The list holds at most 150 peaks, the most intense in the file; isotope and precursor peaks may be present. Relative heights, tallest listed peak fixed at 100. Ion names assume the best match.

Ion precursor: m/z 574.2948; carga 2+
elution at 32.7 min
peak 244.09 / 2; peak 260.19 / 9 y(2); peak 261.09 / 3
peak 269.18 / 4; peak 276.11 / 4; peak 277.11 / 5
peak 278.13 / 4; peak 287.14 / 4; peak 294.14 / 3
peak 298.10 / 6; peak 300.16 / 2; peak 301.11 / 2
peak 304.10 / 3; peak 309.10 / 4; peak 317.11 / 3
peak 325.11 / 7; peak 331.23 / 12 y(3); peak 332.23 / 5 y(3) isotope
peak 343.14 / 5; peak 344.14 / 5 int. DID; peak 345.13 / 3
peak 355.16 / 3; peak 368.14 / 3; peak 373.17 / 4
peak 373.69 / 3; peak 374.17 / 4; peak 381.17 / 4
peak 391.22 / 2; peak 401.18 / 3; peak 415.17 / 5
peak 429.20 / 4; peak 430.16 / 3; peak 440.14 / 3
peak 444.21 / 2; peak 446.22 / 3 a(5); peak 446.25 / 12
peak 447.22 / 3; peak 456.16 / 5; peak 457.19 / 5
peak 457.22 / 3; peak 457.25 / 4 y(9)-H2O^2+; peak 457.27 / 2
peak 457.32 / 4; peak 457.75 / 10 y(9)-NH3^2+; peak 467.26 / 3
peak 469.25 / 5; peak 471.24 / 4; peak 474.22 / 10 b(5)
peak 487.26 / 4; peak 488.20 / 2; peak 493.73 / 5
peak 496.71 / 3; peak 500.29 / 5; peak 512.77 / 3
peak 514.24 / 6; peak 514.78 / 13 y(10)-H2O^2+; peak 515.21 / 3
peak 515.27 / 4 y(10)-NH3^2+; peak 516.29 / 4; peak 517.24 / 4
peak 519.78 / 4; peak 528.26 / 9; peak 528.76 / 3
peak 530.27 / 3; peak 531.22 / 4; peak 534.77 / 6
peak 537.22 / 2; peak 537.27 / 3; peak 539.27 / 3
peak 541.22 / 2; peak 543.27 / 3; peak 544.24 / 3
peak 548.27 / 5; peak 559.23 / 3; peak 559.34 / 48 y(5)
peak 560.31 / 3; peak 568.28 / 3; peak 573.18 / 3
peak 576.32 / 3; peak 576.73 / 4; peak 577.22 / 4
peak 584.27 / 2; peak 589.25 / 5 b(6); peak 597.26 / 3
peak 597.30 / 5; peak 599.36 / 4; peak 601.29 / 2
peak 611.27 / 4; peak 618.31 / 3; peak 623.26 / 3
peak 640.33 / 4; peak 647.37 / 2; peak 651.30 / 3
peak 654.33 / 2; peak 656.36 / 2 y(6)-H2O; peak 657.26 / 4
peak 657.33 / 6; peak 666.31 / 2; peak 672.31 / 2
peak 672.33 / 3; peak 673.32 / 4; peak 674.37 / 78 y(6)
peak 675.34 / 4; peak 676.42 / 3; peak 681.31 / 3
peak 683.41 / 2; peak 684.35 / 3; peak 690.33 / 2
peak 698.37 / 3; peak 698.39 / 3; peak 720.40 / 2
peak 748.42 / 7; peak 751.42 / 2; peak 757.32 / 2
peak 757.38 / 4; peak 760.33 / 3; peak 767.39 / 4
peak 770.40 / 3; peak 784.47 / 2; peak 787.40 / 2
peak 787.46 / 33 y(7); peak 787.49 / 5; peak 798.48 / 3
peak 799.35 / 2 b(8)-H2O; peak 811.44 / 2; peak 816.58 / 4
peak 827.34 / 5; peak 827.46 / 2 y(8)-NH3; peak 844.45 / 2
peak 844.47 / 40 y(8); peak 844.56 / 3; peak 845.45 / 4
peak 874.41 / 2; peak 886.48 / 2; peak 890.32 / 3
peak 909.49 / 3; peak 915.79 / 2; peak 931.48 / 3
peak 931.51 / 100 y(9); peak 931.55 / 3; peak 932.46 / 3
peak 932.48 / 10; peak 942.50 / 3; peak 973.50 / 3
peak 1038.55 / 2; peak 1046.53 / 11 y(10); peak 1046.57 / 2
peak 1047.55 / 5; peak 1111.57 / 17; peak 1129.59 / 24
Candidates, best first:
1. TDSGLDIDALK 0.99
PTMs: none
Theoretical neutral mass: 1146.5768 Da
Bond coverage: 8 of 10
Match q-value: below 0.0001
Protein match: ATP-dependent transporter SufC (sufC, A0A0H3C8K7)
Organism: Caulobacter vibrioides
Observed mass: 1146.575 Da

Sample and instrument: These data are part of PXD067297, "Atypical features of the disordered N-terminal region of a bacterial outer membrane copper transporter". Organism(s): Caulobacter vibrioides NA1000. Periplasmic/OM extraction with Zwittergent, FASP digestion with trypsin or trypsin/Glu-C, nanoElute C18 column, timsTOF Pro PASEF, Mascot search. Experimental condition: strain: NA1000; medium: PYE. The protease here was trypsin. MS instrument: timsTOF Pro.